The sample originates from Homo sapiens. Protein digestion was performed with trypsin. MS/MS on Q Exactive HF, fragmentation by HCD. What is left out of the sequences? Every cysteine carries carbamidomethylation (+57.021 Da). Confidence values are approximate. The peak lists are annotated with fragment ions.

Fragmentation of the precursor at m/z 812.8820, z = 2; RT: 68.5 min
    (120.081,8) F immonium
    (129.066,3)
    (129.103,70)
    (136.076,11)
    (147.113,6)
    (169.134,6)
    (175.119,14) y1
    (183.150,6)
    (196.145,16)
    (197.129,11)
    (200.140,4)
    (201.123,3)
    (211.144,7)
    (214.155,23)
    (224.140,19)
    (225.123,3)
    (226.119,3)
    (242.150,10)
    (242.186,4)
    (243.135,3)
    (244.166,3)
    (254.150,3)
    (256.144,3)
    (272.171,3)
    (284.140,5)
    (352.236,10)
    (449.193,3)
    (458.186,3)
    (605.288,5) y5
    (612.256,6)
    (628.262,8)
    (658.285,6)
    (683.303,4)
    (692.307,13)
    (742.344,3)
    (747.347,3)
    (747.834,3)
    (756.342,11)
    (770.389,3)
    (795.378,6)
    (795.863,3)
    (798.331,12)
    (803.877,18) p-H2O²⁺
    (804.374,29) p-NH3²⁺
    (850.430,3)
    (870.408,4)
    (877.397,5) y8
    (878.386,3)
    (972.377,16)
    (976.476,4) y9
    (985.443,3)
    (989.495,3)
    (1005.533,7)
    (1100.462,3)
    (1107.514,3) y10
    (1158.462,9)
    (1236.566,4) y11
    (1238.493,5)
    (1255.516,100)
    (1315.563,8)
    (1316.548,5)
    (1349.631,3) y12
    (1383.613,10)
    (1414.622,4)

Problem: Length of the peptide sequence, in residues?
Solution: Peptide length = 14 residues.

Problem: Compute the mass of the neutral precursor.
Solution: 1623.749 Da, calculated as (m/z − 1.00728) × 2.

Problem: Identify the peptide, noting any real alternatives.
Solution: {"QFIEMVNGTDSEVR": "confident, 99%"}

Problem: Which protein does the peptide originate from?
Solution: Ran-binding protein 9 (RANBP9, Q96S59), residues 448 to 461.

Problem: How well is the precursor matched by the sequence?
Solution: Referenced to the computed m/z of 812.8854, the error is -4.2 ppm.